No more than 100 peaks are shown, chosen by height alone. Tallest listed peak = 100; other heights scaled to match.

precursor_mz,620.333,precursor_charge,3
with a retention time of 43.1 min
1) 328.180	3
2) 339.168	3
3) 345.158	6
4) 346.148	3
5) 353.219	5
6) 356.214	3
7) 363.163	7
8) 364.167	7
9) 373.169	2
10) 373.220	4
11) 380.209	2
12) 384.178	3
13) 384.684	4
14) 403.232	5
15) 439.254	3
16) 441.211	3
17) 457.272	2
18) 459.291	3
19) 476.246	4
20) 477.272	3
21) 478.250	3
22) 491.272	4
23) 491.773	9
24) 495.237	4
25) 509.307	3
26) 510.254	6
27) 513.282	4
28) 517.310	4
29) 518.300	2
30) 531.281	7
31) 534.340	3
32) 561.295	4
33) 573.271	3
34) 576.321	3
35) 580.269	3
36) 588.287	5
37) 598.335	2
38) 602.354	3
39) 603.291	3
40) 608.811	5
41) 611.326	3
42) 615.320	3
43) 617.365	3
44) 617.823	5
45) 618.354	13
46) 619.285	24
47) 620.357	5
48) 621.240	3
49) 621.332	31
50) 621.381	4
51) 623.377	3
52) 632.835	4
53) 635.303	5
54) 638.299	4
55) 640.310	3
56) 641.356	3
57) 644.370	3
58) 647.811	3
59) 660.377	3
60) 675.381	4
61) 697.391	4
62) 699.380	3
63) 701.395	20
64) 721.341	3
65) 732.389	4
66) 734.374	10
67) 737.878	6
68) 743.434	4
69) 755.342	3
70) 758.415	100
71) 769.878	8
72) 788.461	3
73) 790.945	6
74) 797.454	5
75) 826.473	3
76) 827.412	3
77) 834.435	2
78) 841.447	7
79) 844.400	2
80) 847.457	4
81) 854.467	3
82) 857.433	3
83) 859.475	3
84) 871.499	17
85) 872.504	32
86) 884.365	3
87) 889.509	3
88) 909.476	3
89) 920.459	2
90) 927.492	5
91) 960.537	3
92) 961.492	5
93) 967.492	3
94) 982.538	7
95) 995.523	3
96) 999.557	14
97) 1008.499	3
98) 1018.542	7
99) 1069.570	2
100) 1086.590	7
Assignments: [(635.303, "y7"), (734.374, "y8"), (847.457, "y9"), (960.537, "y10"), (995.523, "b9-NH3")]
Hits:
1. TLNNNQTLILVGETGSGK, probability 90%
Molecular formula: C78H135N23O29; Matched intensity: 4%; Bond coverage: 4 of 17; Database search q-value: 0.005; Precursor neutral mass: 1857.977 Da; Residues whose order the peaks leave open: T1-L8, G12-K18

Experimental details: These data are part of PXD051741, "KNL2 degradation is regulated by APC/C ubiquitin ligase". Species of origin: Arabidopsis thaliana. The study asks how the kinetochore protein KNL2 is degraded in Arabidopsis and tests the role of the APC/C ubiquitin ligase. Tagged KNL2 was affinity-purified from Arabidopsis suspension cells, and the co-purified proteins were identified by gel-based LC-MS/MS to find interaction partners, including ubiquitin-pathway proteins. Recorded for this sample: extract: IgG bead affinity purification, in-gel tryptic digest. Proteins were cut into peptides with trypsin. Source instrument: maXis.